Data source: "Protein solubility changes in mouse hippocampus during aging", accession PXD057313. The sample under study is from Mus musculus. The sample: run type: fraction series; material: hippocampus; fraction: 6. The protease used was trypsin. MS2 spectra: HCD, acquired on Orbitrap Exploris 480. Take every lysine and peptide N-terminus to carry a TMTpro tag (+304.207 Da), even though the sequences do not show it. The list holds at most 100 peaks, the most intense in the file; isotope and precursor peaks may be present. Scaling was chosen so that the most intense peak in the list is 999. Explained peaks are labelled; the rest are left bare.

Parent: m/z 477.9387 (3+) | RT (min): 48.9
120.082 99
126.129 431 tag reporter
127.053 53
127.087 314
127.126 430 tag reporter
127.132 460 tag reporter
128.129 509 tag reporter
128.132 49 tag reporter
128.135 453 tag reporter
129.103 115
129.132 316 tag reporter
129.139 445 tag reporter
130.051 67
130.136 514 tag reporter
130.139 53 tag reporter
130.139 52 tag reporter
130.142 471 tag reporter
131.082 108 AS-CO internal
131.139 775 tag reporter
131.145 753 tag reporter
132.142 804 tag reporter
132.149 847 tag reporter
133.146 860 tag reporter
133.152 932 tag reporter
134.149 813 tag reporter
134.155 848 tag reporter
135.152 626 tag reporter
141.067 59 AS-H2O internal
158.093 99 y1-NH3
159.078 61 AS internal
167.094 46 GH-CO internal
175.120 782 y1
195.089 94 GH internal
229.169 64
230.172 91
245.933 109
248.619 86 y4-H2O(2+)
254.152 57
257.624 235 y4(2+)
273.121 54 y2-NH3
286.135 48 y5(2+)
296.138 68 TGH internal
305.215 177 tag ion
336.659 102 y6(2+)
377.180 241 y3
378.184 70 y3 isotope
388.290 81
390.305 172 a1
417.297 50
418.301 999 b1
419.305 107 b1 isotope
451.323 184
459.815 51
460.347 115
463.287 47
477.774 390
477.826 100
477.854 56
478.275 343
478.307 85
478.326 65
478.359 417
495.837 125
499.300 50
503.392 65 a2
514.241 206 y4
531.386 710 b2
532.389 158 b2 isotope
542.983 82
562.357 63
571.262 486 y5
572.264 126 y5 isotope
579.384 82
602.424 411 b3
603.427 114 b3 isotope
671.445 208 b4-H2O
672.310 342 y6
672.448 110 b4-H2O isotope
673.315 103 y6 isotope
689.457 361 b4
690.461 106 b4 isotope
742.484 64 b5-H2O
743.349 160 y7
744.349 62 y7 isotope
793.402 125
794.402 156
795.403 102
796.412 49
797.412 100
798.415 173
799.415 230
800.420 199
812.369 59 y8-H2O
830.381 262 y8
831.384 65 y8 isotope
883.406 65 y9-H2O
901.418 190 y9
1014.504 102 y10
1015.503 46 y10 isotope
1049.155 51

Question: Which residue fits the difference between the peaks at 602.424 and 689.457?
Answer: The observed gap, 87.033, agrees with the residue mass of serine (S), 87.032.

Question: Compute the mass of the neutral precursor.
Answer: 1430.794 Da, found by subtracting 1.00728 from the m/z and multiplying the difference by 3.

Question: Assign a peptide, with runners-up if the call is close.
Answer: LLASATGHSDR, probability 0.99